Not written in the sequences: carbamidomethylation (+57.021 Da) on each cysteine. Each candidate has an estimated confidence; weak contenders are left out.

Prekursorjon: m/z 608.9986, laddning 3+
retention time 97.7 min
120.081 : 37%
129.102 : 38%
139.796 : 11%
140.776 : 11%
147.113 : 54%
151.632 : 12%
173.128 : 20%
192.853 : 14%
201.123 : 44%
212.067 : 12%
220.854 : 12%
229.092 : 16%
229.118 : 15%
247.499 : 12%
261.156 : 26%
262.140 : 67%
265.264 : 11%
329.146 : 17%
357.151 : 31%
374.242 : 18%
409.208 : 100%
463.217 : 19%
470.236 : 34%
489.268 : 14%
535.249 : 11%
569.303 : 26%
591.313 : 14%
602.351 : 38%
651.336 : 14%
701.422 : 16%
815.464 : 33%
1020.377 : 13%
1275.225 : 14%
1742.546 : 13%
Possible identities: {"NNQLVVNDLNVLDLNK": "99%"}
Modifications: none; Mass error: -0.1 ppm; Bonds covered: 11 of 15; Observed mass: 1823.974 Da; Order not fixed by the main ion series: V6-L9
Ions assigned: 147.113 [y1 +K]; 261.156 [y2 +N]; 374.242 [y3 +L]; 489.268 [y4 +D]; 602.351 [y5 +L]; 701.422 [y6 +V]; 815.464 [y7 +N]; 229.092 [b2 +NN]; 357.151 [b3 +Q]; 470.236 [b4 +L]; 569.303 [b5 +V]; 129.102 [y1-H2O]; 212.067 [b2-NH3]; 651.336 [b6-NH3]; 329.146 [internal-VND]

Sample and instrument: Digested with trypsin. Run on Orbitrap Exploris 480, fragmented with HCD.